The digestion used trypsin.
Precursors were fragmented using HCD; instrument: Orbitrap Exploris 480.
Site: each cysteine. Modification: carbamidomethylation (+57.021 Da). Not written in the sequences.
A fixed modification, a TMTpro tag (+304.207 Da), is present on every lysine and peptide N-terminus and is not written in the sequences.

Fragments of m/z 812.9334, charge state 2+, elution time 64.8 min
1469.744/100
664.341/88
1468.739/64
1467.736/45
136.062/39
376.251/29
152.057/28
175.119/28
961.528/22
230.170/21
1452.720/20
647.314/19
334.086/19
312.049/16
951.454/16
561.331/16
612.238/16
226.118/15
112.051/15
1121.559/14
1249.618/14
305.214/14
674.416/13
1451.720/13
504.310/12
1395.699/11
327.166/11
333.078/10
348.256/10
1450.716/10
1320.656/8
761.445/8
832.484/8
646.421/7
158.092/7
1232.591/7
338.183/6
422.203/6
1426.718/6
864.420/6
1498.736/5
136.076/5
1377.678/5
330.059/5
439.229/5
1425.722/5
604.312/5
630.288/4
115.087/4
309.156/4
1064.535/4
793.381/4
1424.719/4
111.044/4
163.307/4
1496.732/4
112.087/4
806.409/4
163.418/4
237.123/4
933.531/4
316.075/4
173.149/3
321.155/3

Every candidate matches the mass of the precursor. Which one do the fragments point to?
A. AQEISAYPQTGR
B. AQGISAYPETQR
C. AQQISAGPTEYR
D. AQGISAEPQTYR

D (AQGISAEPQTYR). Looking at matched b and y ions, we get 5 for A, 13 for B, 8 for C and 17 for D.

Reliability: very high, 99%
Labelled peaks: 175.12 -> y1; 338.18 -> y2; 439.23 -> y3; 664.34 -> y5; 793.38 -> y6; 864.42 -> y7; 951.45 -> y8; 1064.54 -> y9; 1121.56 -> y10; 1249.62 -> y11; 376.25 -> b1; 504.31 -> b2; 561.33 -> b3; 674.42 -> b4; 761.45 -> b5; 832.48 -> b6; 961.53 -> b7; 158.09 -> y1-NH3; 321.16 -> y2-NH3; 422.20 -> y3-NH3; 647.31 -> y5-NH3; 1232.59 -> y11-NH3; 348.26 -> a1; 646.42 -> a4; 933.53 -> a7; 309.16 -> PQT-H2O internal; 327.17 -> PQT internal; 112.09 -> Imm-R-NH3; 136.08 -> Imm-Y; 305.21 -> whole tag